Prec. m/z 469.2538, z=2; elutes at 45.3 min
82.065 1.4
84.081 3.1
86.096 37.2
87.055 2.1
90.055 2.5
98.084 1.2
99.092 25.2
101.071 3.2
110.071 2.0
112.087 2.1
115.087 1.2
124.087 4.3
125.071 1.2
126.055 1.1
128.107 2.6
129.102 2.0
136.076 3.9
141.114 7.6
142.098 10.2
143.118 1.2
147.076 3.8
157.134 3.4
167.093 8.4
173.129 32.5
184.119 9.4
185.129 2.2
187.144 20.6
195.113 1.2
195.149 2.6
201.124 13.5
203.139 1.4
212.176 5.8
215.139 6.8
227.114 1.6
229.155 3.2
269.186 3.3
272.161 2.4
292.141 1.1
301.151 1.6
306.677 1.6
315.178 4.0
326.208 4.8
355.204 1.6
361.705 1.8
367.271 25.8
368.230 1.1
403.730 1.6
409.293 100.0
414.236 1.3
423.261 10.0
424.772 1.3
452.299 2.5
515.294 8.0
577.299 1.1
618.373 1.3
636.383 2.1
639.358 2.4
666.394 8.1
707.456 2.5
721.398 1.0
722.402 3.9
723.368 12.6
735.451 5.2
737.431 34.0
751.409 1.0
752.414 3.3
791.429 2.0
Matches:
1. TLGKDLYGA, 90%
Formula: C42H68N10O14; Error: +1.5 ppm; Intensity explained: 19%; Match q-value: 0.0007; Source protein: rRNA-processing protein UTP23 homolog (UTP23, Q9BRU9); Location: 71-79; Observed mass: 936.493 Da
Assigned peaks:
imm. K-NH3 84.081
imm. L/I 86.096
y1 90.055
imm. Y 136.076
y2 147.076
a2 187.144
b2 215.139
b3 272.161
y7 723.368
b7 791.429

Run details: Source species: Homo sapiens. Sample conditions: run type: fraction series; strain: SK-N-MC expressing HLA-A*02:01; material: cells; health: Ewing sarcoma; treatment: interferon gamma; dose: 100 IU/mL; time: 24 h; extract: HLA class I peptides (bb7.2 immunoprecipitation); fraction: 5. Measurement was carried out with no protease digestion. Measured on Orbitrap Fusion (HCD).